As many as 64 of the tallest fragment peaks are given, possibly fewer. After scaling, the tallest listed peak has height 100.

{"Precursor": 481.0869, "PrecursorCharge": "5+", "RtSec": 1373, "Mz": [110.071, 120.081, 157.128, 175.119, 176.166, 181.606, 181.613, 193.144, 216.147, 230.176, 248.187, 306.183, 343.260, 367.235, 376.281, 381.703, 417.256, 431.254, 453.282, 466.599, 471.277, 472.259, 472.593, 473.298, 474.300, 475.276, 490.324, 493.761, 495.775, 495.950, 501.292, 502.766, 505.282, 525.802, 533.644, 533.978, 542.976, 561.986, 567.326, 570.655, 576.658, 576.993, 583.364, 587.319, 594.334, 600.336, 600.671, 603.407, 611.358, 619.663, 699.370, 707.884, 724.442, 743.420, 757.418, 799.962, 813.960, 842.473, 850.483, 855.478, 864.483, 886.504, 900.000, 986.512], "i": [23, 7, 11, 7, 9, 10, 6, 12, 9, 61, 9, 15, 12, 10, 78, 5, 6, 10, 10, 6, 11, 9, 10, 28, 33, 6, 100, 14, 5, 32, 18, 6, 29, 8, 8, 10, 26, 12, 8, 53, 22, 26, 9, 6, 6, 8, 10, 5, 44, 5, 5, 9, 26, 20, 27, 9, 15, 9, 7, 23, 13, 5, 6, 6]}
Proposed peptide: [TMT6plex]-LMHIHENRPGVLTALNK[TMT6plex], very high
PTMs: a TMT 6/10/11-plex tag on the N-terminus and a TMT 6/10/11-plex tag on K17
Precursor mass error: +6.3 ppm
Explained intensity: 60%
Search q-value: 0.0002
From protein: D-3-phosphoglycerate dehydrogenase (serA, P0A9T2)
Residues: 340-356
Species: Escherichia coli
Identified fragments: 110.071 = immonium H, 306.183 = b3²⁺, 343.260 = b1, 367.235 = PGVL internal, 376.281 = y1, 431.254 = b5²⁺, 472.259 = b10³⁺, 472.593 = b10³⁺ iso1, 473.298 = y2-NH3, 474.300 = b2, 490.324 = y2, 495.775 = b6²⁺, 505.282 = b11³⁺, 542.976 = b12³⁺, 576.658 = b13³⁺, 576.993 = b13³⁺ iso1, 583.364 = a3, 600.336 = b14³⁺, 600.671 = b14³⁺ iso1, 603.407 = y3, 611.358 = b3, 699.370 = b10-NH3²⁺, 707.884 = b10²⁺, 724.442 = b4, 757.418 = b11²⁺, 813.960 = b12²⁺, 855.478 = b13-H2O²⁺, 864.483 = b13²⁺, 900.000 = b14²⁺

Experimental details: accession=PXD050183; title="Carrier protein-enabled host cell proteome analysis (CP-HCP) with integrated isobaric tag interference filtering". Species: Escherichia coli. Experimental condition: strain: DH5-alpha; material: cell lysate digest; medium: LB broth. Proteolysis: trypsin. Instrument used: Orbitrap Fusion. Fragmentation used: HCD.